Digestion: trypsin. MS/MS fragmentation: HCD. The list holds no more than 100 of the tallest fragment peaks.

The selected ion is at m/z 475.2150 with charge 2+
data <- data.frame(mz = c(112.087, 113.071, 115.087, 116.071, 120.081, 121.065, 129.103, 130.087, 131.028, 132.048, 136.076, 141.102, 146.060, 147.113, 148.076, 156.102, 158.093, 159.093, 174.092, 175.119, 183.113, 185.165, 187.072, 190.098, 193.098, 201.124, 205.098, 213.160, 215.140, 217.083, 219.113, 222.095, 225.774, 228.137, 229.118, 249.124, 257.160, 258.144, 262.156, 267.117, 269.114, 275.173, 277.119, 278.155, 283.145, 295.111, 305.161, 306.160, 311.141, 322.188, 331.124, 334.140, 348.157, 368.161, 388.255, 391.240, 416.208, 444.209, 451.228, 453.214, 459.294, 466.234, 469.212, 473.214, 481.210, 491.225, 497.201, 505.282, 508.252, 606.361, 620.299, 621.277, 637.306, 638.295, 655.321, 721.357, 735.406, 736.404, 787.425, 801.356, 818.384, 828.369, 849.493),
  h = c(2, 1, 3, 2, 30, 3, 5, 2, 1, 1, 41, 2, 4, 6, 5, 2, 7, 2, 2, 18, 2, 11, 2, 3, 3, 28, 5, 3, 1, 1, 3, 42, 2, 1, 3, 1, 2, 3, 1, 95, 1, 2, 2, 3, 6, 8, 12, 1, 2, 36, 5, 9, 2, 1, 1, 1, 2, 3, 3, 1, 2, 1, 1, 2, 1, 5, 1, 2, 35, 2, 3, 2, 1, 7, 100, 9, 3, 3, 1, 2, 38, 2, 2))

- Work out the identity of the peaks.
  - 112.087: imm. R-NH3
- 120.081: imm. F
- 136.076: imm. Y
- 158.093: y(1)-NH3
- 175.119: y(1)
- 187.072: int(GE)
- 205.098: int(FG)
- 249.124: int(EF-CO)
- 267.117: a(2)
- 277.119: int(EF)
- 283.145: int(YF-CO)
- 295.111: b(2)
- 305.161: y(2)-NH3
- 311.141: int(YF)
- 322.188: y(2)
- 334.140: int(FGE)
- 368.161: int(YFG)
- 451.228: y(3)
- 481.210: int(FGEF)
- 491.225: y(4)-NH3
- 497.201: int(YFGE)
- 508.252: y(4)
- 637.306: y(5)-H2O
- 638.295: y(5)-NH3
- 655.321: y(5)
- 801.356: y(6)-NH3
- 818.384: y(6)

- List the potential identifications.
  MYFGEFR
Conf.: confident, 99%

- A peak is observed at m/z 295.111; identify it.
  The ion at m/z 295.111 is b(2), corresponding to the first 2 residues (MY), charge 1+.

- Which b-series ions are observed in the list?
  b2.

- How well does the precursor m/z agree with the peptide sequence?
  From the calculated m/z, 475.2155, an error of -1.0 ppm follows.